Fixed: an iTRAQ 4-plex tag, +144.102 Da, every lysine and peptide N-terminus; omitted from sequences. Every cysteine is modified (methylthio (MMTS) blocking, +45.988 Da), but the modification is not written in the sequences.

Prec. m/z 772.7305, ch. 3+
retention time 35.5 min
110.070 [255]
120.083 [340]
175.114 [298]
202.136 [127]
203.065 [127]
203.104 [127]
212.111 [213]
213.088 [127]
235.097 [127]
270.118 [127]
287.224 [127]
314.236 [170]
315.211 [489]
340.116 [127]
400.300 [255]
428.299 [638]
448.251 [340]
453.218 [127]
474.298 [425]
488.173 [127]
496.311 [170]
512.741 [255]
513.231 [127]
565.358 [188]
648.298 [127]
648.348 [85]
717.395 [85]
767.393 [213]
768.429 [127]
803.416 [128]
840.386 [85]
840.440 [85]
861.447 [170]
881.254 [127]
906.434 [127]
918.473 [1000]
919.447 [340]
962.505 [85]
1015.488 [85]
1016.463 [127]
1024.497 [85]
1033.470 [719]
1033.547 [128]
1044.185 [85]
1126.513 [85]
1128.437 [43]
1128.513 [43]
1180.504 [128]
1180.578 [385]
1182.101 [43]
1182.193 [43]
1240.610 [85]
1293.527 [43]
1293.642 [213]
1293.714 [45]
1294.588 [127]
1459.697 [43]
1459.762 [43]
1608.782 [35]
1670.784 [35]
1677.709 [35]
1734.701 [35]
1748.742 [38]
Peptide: GLLHSDQELFNGGSQDSLVR
Match probability: 0.90
Molecular formula: C96[13C]3H158N29[15N]O34
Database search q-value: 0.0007
Precursor neutral mass: 2315.170 Da
Residues whose order the peaks leave open: G1-L2, S5-N11, G13-S14, Q15-D16, S17-R20
Identified fragments: 918.473 y9, 428.299 b3, 315.211 b2, 474.298 y4, 120.083 imm(F), 110.070 imm(H), 400.300 a3, 565.358 b4, 861.447 y8, 287.224 a2, 717.395 y6, 1015.488 y10-NH3

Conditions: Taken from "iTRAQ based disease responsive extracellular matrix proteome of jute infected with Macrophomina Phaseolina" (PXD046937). Species of origin: Corchorus olitorius. Conditions of this sample: run type: fraction series; material: seedling extracellular matrix; extract: CaCl2-extracted cell wall proteins; itraq mix: uninfected control (114), Macrophomina phaseolina infected 24 h (115), 48 h (116), 96 h (117); fraction: SCX fraction 4. The sample was digested using trypsin. MS/MS acquired on TripleTOF 6600.